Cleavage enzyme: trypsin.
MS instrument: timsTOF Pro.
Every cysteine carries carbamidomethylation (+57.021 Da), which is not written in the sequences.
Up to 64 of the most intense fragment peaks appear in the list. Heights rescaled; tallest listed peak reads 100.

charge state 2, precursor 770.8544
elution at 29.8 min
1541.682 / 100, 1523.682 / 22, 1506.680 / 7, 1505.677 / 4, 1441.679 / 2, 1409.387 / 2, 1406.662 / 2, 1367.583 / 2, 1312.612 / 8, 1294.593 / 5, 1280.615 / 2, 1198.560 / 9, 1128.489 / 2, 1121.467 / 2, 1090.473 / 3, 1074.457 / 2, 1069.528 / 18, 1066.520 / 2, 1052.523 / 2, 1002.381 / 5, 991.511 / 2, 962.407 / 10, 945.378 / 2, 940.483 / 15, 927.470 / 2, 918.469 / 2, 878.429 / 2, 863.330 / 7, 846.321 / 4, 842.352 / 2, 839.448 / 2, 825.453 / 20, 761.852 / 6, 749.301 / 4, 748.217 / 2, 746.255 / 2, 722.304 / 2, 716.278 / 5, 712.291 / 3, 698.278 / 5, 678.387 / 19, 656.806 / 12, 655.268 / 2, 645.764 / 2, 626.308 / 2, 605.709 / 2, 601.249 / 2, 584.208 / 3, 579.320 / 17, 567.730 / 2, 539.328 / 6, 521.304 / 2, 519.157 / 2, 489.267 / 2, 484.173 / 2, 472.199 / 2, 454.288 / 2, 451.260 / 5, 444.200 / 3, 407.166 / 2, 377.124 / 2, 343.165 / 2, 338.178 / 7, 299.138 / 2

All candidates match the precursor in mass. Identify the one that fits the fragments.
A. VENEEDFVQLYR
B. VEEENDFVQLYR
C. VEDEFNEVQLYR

Which one? A, VENEEDFVQLYR. The b and y ions that match come to 18 for A, 14 for B and 10 for C.

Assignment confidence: confident, 99%
Explained peaks: y2 = 338.178; b3 = 343.165; y3 = 451.260; b4 = 472.199; y4 = 579.320; b5-NH3 = 584.208; b5 = 601.249; y10++ = 656.806; y5 = 678.387; b6 = 716.278; prec-H2O++ = 761.852; y6 = 825.453; b7-NH3 = 846.321; b7 = 863.330; y7 = 940.483; b8-NH3 = 945.378; b8 = 962.407; y8-NH3 = 1052.523; y8 = 1069.528; b9 = 1090.473; y9 = 1198.560; y10-H2O = 1294.593; y10 = 1312.612; y11 = 1441.679